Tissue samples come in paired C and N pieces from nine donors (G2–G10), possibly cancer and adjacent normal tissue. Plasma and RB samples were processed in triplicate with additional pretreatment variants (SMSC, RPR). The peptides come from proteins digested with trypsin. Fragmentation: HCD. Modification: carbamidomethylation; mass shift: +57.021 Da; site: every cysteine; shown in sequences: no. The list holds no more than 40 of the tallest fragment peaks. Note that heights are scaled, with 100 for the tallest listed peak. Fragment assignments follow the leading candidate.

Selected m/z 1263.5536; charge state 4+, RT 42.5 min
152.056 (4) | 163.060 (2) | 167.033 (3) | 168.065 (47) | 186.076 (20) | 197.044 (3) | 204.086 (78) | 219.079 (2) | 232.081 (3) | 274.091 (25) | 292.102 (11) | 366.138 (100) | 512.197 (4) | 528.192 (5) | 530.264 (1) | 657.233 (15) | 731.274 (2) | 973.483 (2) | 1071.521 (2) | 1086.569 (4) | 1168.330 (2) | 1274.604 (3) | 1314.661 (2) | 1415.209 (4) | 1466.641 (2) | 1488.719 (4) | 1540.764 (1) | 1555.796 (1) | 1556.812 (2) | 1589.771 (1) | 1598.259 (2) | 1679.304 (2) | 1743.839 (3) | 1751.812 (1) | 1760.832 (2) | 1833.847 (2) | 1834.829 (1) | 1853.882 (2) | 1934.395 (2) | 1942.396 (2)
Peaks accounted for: [(1071.521, "y10"), (1540.764, "y15"), (219.079, "b2"), (530.264, "b5"), (973.483, "b9"), (1086.569, "b10"), (1314.661, "b12"), (1555.796, "b15"), (168.065, "oxonium HexNAc-2H2O"), (186.076, "oxonium HexNAc-H2O"), (204.086, "oxonium HexNAc"), (274.091, "oxonium NeuAc-H2O"), (292.102, "oxonium NeuAc"), (366.138, "oxonium HexHexNAc"), (512.197, "oxonium HexHexNAcFuc"), (528.192, "oxonium Hex2HexNAc"), (657.233, "oxonium HexHexNAcNeuAc"), (1415.209, "Y1++"), (1589.771, "Y2+Fuc++"), (1556.812, "b15 M+1")]
Top hit: M(ox)ATPLLMQALPMGALPQGPMQN(HexNAc5Hex6Fuc1NeuAc1)ATK, strong, 90%
Formula: C206H344N36O100S4